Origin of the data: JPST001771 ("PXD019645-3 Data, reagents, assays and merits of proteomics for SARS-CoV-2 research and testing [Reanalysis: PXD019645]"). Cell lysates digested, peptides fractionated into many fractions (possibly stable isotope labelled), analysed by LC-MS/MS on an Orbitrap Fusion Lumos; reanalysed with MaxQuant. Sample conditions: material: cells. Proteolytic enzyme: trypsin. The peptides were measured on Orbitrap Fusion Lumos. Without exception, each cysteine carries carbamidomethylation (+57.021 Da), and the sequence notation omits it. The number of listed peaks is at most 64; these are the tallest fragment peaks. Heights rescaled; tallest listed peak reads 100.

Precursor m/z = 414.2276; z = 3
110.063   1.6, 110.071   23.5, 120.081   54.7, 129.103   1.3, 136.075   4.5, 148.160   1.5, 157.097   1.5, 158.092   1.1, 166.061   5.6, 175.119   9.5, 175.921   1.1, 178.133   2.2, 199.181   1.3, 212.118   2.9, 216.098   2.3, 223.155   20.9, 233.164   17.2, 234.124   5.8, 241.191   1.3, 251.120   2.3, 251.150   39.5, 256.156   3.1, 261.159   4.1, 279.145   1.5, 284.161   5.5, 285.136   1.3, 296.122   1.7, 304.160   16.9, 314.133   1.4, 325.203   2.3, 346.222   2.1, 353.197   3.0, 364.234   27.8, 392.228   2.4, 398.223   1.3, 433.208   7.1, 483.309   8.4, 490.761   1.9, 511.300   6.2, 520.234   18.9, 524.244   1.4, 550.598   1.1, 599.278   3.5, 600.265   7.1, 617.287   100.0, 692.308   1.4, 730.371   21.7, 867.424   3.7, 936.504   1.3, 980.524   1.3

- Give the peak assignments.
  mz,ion
617.287,y5
120.081,immonium F
251.150,internal-LH
364.234,internal-ILH
110.071,immonium H
730.371,y6
223.155,internal-LH-28
520.234,y4
233.164,a2
304.160,y2
175.119,y1
483.309,a4
600.265,y5-17
433.208,y3
511.300,b4
261.159,b2
867.424,y7
599.278,y5-18
256.156,b4^2+
490.761,y8^2+
296.122,internal-PSE-18
314.133,internal-PSE
980.524,y8
158.092,y1-17

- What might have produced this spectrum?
  1. FILHIPSEER (0.99)

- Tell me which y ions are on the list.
  y1, y2, y3, y4, y5, y6, y7 and y8.

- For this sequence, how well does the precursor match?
  From the calculated m/z, 414.2277, an error of -0.2 ppm follows.